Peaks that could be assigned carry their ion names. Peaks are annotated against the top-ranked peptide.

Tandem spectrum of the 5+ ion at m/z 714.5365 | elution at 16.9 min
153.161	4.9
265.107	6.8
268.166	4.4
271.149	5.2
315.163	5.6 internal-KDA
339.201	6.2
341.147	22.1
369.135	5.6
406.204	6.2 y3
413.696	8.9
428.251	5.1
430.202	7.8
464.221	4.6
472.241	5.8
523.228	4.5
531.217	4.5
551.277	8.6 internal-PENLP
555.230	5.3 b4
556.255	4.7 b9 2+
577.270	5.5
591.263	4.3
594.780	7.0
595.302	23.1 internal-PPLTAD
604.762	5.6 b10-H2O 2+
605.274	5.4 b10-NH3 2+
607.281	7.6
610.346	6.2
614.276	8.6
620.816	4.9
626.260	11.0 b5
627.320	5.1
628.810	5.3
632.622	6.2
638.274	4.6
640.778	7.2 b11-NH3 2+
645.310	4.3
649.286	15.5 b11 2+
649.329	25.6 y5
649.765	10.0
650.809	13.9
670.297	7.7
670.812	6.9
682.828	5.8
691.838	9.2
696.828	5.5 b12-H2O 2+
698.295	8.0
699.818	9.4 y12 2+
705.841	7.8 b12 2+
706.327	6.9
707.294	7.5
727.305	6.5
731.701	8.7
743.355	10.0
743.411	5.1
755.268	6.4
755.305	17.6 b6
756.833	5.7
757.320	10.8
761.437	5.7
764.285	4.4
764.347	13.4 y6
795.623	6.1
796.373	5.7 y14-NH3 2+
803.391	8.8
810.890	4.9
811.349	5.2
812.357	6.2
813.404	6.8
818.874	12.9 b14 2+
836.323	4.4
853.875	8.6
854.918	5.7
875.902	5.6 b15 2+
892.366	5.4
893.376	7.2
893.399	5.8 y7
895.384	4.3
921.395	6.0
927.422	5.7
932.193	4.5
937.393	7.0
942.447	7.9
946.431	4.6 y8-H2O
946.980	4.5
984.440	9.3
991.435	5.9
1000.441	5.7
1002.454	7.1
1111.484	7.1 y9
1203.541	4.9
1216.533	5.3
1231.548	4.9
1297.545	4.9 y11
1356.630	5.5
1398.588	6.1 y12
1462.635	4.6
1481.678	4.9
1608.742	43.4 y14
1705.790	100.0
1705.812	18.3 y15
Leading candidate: (cam)-SHC(cam)IAEVEKDAIPENLPPLTADFAEDKDVC(cam)K
Confidence: 0.50
Runners-up: SH(cam)C(cam)IAEVEKDAIPENLPPLTADFAEDKDVC(cam)K (0.25)
Precursor neutral mass: 3567.646 Da

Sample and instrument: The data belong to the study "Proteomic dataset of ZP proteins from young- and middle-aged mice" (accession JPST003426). The sample originates from Mus musculus. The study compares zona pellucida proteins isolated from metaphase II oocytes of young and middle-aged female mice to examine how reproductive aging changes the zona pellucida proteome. Sample details: material: zona pellucida from MII oocytes. The digestion used trypsin.